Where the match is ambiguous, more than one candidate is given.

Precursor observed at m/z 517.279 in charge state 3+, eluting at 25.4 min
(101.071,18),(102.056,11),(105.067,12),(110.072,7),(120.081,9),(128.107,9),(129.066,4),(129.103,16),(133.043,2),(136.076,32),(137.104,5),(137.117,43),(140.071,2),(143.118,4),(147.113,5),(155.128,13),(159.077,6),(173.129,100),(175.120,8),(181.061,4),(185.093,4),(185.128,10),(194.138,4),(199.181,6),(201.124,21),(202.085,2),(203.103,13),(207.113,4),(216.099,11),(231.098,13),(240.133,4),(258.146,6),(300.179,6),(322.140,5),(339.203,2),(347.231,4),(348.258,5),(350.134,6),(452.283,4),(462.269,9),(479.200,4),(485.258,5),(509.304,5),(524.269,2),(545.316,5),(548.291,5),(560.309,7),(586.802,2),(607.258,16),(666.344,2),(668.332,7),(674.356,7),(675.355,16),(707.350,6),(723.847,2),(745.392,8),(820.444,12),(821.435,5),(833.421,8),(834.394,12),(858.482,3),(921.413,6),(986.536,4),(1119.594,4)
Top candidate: TVTEYK[Label:13C(6)15N(2)]IDEDGK[Label:13C(6)15N(2)]K[Label:13C(6)15N(2)] - secure, 99%
Bond coverage: 6 of 12 | From protein: Eukaryotic translation initiation factor 3 subunit G (EIF3G, O75821) | Position in protein: 66-78 | Observed mass: 1548.815 Da | Order not shown by the fragments: T1-V2, T3-E4, Y5-K6, D8-D10, G11-K12
Peak annotations: {"y1": 155.13, "y3": 348.26, "y6": 707.35, "y7": 820.44, "y9^2+": 560.31, "y11^2+": 675.36, "b2": 201.12, "y1-H2O": 137.12, "y11-H2O^2+": 666.34, "a2": 173.13, "imm E": 102.06, "imm Y": 136.08}

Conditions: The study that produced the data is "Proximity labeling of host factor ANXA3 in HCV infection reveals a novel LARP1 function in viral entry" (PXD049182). Experimental condition: organism: Homo sapiens; hepatitis C virus; strain: Huh7.5; material: cell lysate streptavidin pull-down; extract: biotinylated proteins, streptavidin enrichment, in-gel trypsin digest. Protease for the digest: trypsin. Fragment spectra were generated by HCD and measured on Q Exactive.